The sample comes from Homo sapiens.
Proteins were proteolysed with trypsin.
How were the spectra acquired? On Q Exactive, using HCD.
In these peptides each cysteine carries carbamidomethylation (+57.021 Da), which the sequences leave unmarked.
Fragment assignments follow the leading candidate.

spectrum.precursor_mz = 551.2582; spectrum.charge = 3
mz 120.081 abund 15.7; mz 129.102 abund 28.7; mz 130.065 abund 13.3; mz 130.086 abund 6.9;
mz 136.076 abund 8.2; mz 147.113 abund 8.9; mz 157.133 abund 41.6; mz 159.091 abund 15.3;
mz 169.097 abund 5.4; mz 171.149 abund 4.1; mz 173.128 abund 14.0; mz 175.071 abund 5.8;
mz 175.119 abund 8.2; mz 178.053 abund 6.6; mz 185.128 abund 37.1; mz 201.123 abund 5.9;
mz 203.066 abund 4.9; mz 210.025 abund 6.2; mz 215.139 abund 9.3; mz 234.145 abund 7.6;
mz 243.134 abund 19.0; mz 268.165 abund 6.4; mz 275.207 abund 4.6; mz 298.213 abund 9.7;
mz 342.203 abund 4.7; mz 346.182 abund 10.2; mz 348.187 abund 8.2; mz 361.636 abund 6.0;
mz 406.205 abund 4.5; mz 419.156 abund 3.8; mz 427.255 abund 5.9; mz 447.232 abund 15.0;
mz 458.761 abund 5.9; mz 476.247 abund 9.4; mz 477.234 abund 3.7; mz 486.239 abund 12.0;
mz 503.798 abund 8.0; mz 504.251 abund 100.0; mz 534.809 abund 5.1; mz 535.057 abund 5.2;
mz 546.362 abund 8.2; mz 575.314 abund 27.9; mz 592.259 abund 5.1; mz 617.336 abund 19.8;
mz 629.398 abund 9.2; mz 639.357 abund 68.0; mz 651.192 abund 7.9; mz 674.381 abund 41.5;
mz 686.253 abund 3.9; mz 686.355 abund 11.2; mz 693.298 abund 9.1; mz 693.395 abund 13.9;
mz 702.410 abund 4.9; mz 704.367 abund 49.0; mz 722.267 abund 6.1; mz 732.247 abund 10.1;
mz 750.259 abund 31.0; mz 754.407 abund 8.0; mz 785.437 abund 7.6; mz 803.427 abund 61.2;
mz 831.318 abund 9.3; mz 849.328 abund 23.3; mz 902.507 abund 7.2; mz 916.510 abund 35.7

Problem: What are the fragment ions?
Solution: y1 = 175.12, y3 = 346.18, y4 = 447.23, y5 = 504.25, y6 = 617.34, y7 = 704.37, y9 = 902.51, b2 = 203.07, b6 = 651.19, b7 = 750.26, b8 = 849.33, y5-H2O = 486.24, y7-H2O = 686.36, b7-H2O = 732.25, b8-H2O = 831.32, a2 = 175.07, a7 = 722.27, int(SL-CO) = 173.13, int(SL) = 201.12, int(VVV) = 298.21, int(DM[Oxidation]GV) = 419.16

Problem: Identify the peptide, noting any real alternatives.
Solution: DSEDM[Oxidation]GVVVSLGTGNR (very strong, 99%)

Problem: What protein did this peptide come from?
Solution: Double-stranded RNA-specific adenosine deaminase (ADAR, P55265), residues 877 to 892.

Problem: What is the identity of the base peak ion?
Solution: m/z 504.251 is labelled y5, which refers to the last 5 residues (GTGNR), charge 1+.

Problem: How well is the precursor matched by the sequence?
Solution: With a calculated m/z of 551.2579, the error comes to +0.5 ppm.